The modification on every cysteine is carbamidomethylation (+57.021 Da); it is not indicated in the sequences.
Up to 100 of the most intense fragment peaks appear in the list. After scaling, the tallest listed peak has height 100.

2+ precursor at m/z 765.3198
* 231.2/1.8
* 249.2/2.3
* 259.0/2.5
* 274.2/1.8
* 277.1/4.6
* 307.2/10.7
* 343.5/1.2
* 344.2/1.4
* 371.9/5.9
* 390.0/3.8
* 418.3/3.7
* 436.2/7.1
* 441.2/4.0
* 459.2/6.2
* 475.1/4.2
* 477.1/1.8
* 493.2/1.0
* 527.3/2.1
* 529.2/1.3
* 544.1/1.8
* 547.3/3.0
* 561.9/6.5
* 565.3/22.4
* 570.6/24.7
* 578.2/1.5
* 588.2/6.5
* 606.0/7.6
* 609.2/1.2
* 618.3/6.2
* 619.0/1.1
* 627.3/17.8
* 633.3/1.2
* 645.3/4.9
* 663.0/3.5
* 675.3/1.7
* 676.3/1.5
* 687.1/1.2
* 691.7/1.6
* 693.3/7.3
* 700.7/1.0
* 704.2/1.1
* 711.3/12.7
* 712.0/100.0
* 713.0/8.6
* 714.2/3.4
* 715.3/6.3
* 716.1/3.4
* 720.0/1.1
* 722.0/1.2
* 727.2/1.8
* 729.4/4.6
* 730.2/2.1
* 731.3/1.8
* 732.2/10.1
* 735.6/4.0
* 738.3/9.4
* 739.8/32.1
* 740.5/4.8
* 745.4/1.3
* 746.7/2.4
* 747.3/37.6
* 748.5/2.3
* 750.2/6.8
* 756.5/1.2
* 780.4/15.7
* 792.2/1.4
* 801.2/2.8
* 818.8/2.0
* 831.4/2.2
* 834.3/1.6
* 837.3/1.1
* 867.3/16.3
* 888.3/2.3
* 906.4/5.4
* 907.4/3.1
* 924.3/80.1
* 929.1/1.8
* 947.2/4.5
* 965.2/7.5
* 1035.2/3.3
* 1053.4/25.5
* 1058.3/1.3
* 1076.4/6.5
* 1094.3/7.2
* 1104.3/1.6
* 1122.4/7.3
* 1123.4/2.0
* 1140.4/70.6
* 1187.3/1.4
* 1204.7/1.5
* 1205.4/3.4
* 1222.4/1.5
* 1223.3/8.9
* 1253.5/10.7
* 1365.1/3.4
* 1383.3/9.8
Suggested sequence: EFISEGSSQEECK
ID confidence: 99%
Other contenders: none close
Modifications: only the fixed ones; Mass error: -6.6 ppm; Explained intensity: 55%; Bonds covered: 11 of 12; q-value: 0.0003; Precursor neutral mass: 1528.625 Da
Ions assigned: 307.2 y2, 436.2 y3, 565.3 y4, 693.3 y5, 780.4 y6, 867.3 y7, 924.3 y8, 1053.4 y9, 527.3 y9 2+, 1140.4 y10, 570.6 y10 2+, 1253.5 y11, 627.3 y11 2+, 277.1 b2, 390.0 b3, 750.2 b7, 965.2 b9, 1094.3 b10, 1223.3 b11, 1383.3 b12, 418.3 y3-H2O, 547.3 y4-H2O, 906.4 y8-H2O, 1035.2 y9-H2O, 1122.4 y10-H2O, 259.0 b2-H2O, 459.2 b4-H2O, 588.2 b5-H2O, 645.3 b6-H2O, 732.2 b7-H2O, 1076.4 b10-H2O, 1205.4 b11-H2O, 249.2 a2

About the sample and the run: Taxon: Oryza sativa. The sample: material: undifferentiated cultured cells; extract: tryptic digest; fraction: IEF fraction 1. Proteolysis was carried out with trypsin. Instrument used: LTQ Orbitrap. Fragment tolerance: 0.5 m/z.